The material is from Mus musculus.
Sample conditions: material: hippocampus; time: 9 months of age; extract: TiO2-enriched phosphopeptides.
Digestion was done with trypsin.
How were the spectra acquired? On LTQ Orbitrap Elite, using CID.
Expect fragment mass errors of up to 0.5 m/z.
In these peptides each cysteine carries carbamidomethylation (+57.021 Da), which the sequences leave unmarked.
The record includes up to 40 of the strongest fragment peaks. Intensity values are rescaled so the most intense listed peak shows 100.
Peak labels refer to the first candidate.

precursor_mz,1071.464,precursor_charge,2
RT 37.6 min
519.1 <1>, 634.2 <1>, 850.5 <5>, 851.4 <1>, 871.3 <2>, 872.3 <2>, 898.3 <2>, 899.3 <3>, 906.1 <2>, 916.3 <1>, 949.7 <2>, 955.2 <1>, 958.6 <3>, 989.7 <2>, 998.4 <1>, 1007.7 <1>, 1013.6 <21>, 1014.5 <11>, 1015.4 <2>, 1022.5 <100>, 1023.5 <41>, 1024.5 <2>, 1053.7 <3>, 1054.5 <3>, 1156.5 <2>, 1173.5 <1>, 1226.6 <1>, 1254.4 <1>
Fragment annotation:
b8: 871.3
y10-H3PO4: 1173.5
y15-H3PO4 2+: 850.5
precursor-H3PO4 2+: 1022.5
b8 13C: 872.3
Rank 1: SQEPISNDQKVS(ph)DDDKEK
Conf.: 0.90
Runners-up: none
Mods: phosphorylation on S12; Formula: C83H137N24O40P; Monoisotopic mass: 2140.9162 Da; Explained intensity: 51%; Protein's organism: Mus musculus; Neutral mass: 2140.913 Da; Order taken from the database: S1-D8, Q9-K18